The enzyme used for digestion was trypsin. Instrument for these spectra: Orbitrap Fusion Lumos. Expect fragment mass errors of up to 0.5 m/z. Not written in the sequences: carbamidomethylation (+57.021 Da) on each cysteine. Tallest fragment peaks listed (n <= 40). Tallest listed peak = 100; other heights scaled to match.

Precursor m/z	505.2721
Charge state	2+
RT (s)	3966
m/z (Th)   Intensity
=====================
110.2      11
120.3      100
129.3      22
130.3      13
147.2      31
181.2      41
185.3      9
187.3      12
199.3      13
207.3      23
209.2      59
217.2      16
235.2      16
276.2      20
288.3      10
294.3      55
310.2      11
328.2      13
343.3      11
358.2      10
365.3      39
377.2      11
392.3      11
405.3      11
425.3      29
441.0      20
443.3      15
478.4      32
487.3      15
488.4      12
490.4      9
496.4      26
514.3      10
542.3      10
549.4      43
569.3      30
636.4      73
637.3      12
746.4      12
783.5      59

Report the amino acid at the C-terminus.
Lysine, K.

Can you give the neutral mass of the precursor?
Take the m/z, subtract 1.00728, multiply what remains by 2, and you get 1008.530 Da.

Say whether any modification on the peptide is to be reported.
No modifications to list.

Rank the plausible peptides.
EPTLFQFK
How sure: 99%
Competing matches: none close

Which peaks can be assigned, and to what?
[(120.3, "imm. F"), (783.5, "y6"), (294.3, "y2"), (147.2, "y1"), (569.3, "y4"), (496.4, "parent-H2O(2+)"), (441.0, "y7(2+)"), (276.2, "y2-H2O"), (199.3, "a2"), (328.2, "b3"), (392.3, "y6(2+)"), (310.2, "b3-H2O")]

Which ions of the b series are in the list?
b3.